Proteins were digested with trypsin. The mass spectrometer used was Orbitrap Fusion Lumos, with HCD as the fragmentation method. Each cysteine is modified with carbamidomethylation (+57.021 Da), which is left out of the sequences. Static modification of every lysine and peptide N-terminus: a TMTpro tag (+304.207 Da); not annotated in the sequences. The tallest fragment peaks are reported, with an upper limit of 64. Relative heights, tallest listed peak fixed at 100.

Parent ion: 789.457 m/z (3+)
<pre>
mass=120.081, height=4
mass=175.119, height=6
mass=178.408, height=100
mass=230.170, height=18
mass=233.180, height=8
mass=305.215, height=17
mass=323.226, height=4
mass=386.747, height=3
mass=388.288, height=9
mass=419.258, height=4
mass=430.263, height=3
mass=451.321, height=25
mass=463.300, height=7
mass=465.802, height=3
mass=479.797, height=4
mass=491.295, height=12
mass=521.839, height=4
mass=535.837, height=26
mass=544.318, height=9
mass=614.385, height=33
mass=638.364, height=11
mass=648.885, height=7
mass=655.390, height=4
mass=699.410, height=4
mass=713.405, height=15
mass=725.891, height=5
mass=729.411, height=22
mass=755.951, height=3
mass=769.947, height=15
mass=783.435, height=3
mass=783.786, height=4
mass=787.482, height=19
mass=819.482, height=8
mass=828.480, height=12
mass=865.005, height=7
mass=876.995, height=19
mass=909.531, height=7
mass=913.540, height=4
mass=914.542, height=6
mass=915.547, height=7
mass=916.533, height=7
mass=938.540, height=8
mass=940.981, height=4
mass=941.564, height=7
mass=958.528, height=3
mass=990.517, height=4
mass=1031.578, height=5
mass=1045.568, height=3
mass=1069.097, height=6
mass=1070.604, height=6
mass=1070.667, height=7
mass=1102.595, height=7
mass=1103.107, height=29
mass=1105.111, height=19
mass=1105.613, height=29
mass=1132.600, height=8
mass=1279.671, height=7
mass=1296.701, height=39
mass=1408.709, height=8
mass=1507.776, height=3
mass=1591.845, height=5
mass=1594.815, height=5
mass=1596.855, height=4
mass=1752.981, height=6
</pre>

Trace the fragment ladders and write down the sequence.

The precursor's neutral mass is 2365.349 Da, given m/z 789.457 and charge 3+.

The y ions, taken from the C-terminus, build up from water plus a proton (19.018):
y1 451.321: +432.303 = K(+304.21)
y2 614.385: +163.064 = Y
y3 729.411: +115.026 = D
y4 828.480: +99.069 = V
y5 941.564: +113.084 = L/I
y6 1070.604: +129.040 = E
y8 1296.701: +226.097 = a gap (could be E + P, in either order)
MH+ - last y ion: 1069.66 = a gap (residues unknown)

Take a proton (1.007) as the start and read the b series from the N-terminus:
b1 491.295: +490.288 = W with the terminal +304.21
b2 638.364: +147.069 = F
b3 1070.667: +432.303 = K(+304.21)
b? 1752.981: +682.314 = a gap (residues unknown)
From the final b ion to the full peptide (MH+, water subtracted): 595.36 = a gap (could be K(+304.21) + Y, in either order)

Reading, N- to C-terminus: WFK<gap 226.097>ELVDYK (unresolved stretches are given as masses). L stands for leucine or isoleucine, which have the same mass.

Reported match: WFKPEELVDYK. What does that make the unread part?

PE weighs 226.095, for the gap of 226.097.
Whole peptide: calculated 2365.350 Da, measured 2365.349.

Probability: 99%
Ion assignments: {"y8": 1296.701, "y2": 614.385, "b3(2+)": 535.837, "y1": 451.321, "y3": 729.411, "b9(2+)": 876.995, "cleaved tag": 305.215, "b7(2+)": 769.947, "b6(2+)": 713.405, "b1": 491.295, "y4": 828.480, "b2": 638.364, "y10(2+)": 938.540, "b8(2+)": 819.482, "a1": 463.300, "y8-NH3": 1279.671, "y9(2+)": 865.005, "b5(2+)": 648.885, "b3": 1070.667, "y5": 941.564, "y6": 1070.604, "b9": 1752.981, "imm F": 120.081, "precursor-NH3(3+)": 783.786, "b10(2+)": 958.528}